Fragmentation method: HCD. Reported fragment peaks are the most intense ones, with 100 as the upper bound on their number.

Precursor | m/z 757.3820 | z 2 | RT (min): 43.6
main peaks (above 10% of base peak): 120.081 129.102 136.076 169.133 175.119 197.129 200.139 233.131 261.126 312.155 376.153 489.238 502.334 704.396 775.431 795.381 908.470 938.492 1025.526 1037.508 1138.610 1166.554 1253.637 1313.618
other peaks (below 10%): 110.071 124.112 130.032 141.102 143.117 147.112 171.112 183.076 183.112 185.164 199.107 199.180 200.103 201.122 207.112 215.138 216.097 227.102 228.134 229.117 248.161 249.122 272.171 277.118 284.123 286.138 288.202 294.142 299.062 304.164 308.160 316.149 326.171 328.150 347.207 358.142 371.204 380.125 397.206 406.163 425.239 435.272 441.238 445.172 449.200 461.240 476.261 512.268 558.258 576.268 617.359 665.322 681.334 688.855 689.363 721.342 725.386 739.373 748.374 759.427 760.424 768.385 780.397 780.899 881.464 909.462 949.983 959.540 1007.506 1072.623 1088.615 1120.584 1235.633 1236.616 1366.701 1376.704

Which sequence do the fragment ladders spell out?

The precursor's neutral mass is 1512.749 Da, given m/z 757.3820 and charge 2+.

The y series is read from the C-terminus and starts from water plus a proton (19.018):
y1 175.119: +156.101 = R
y2 288.202: +113.083 = L/I
y4 502.334: +214.132 = maybe L/I + T; order not shown
y5 617.359: +115.025 = D
y6 704.396: +87.037 = S
y7 775.431: +71.035 = A
y8 938.492: +163.061 = Y
y9 1025.526: +87.034 = S
y10 1138.610: +113.084 = L/I
y11 1253.637: +115.027 = D
The gap from the last y ion to the whole peptide (MH+) is 260.12, which corresponds to maybe L/I + M(+15.99), or P + Y; order not shown

b series from the N-terminal end, starting value H+ (1.007):
b2 261.126: +260.119 = maybe L/I + M(+15.99), or P + Y; order not shown
b3 376.153: +115.027 = D
b4 489.238: +113.085 = L/I
b5 576.268: +87.030 = S

Together the steps give {260.119}DLSYASD{214.132}LR, with each open stretch written as its mass. L is written for L/I.

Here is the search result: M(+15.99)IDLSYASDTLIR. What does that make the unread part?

Gap 260.119 -> M(+15.99)I (260.119)
Gap 214.132 -> TL (214.132)
Whole peptide: calculated 1512.749 Da, measured 1512.749.

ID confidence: 0.99
Fragment ions:
* 1025.526 = y9
* 233.131 = a2
* 376.153 = b3
* 1253.637 = y11
* 938.492 = y8
* 775.431 = y7
* 261.126 = b2
* 1138.610 = y10
* 704.396 = y6
* 502.334 = y4
* 175.119 = y1
* 136.076 = immonium Y
* 312.155 = b3-CH4SO
* 489.238 = b4
* 197.129 = b2-CH4SO
* 425.239 = b4-CH4SO
* 1007.506 = y9-H2O
* 617.359 = y5
* 576.268 = b5
* 358.142 = b3-H2O
* 461.240 = y8-NH3 2+
* 558.258 = b5-H2O
* 201.122 = int(LS)
* 1235.633 = y11-H2O
* 215.138 = int(TL)
* 229.117 = int(ID)
* 748.374 = precursor-H2O 2+
* 288.202 = y2
* 725.386 = precursor-CH4SO 2+
* 512.268 = b5-CH4SO
* 316.149 = int(DLS)
* 1236.616 = y11-NH3
* 183.112 = int(LS-H2O)